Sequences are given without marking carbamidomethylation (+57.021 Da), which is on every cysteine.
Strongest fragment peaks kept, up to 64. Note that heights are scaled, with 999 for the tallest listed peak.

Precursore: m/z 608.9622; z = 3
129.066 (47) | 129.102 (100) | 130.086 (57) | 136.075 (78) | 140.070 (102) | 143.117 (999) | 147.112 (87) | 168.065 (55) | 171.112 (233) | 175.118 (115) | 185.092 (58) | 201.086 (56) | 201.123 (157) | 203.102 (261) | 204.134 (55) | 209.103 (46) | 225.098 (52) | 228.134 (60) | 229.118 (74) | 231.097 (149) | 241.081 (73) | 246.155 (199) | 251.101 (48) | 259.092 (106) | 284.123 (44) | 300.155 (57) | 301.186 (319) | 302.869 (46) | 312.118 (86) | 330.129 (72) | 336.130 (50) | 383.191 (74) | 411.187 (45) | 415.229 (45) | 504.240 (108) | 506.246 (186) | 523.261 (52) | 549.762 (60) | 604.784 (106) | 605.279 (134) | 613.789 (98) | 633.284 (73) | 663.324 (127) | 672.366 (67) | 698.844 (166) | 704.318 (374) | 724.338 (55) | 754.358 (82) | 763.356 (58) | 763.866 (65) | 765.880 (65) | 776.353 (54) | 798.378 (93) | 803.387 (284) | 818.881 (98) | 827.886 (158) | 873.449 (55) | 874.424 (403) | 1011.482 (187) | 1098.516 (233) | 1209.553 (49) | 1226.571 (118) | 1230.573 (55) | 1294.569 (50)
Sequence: GIEQ(deam)AVQSHAVAEEEAR (prob. 99%)
Elemental formula: C75H121N23O30 | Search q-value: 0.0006 | Protein's organism: Mus musculus | Measured neutral mass: 1823.865 Da | Residues whose order the peaks leave open: G1-I2
Assignments: 143.117 (a2) | 171.112 (b2) | 175.118 (y1) | 201.086 (internal Q(deam)A) | 209.103 (internal HA) | 225.098 (internal SH) | 228.134 (internal VQ) | 231.097 (internal EQ(deam)-CO) | 241.081 (internal EQ(deam)-H2O) | 246.155 (y2) | 259.092 (internal EQ(deam)) | 300.155 (b3) | 312.118 (internal EQ(deam)A-H2O) | 330.129 (internal EQ(deam)A) | 411.187 (b4-H2O) | 504.240 (y4) | 506.246 (y9++) | 549.762 (y10++) | 604.784 (y11-H2O++) | 605.279 (y11-NH3++) | 613.789 (y11++) | 633.284 (y5) | 663.324 (y12++) | 698.844 (y13++) | 704.318 (y6) | 754.358 (y14-H2O++) | 763.356 (y14++) | 803.387 (y7) | 818.881 (y15-H2O++) | 827.886 (y15++) | 874.424 (y8) | 1011.482 (y9) | 1098.516 (y10) | 1209.553 (y11-NH3) | 1226.571 (y11)

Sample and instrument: Organism of origin: Mus musculus. Conditions of this sample: treatment: anti-MCCA antibody pull-down. Peptides were produced with trypsin as the protease. Acquisition: HCD on Q Exactive.